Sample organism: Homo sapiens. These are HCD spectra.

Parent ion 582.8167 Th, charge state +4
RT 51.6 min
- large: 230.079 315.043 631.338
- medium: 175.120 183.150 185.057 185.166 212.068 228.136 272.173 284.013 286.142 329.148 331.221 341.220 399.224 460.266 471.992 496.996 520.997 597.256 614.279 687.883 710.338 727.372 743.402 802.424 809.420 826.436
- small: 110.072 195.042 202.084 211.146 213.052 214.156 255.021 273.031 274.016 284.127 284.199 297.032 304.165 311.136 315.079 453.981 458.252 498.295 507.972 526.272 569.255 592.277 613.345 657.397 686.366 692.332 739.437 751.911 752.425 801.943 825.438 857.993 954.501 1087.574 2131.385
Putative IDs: {"DNVDGLLVQLPLPEHIDERR": "99%"}
Modifications: none; Formula: C101H166N30O33; Precursor mass error: +6.1 ppm; Share of listed intensity explained: 58%; Cleavages seen: 12 of 19; From protein: Bifunctional methylenetetrahydrofolate dehydrogenase/cyclohydrolase, mitochondrial (MTHFD2, P13995); Position in protein: 124-143; Taxon: Homo sapiens
What each peak is: H immonium 110.07; y1 175.12; int. LP-CO 183.15; a2 202.08; int. LP 211.15; b2-H2O 212.07; b2-NH3 213.05; int. VQ 228.14; b2 230.08; int. GLL 284.20; int. DGL 286.14; b3-H2O 311.14; b3 329.15; y2 331.22; int. LVQ 341.22; int. DGLL 399.22; y3 460.27; y8²⁺ 526.27; int. PEHID 592.28; b6-NH3 597.26; b6 614.28; y10²⁺ 631.34; y11²⁺ 687.88; b7-NH3 710.34; b7 727.37; y12-NH3²⁺ 743.40; y12²⁺ 751.91; y6 825.44; b8 826.44; y14²⁺ 857.99; b9 954.50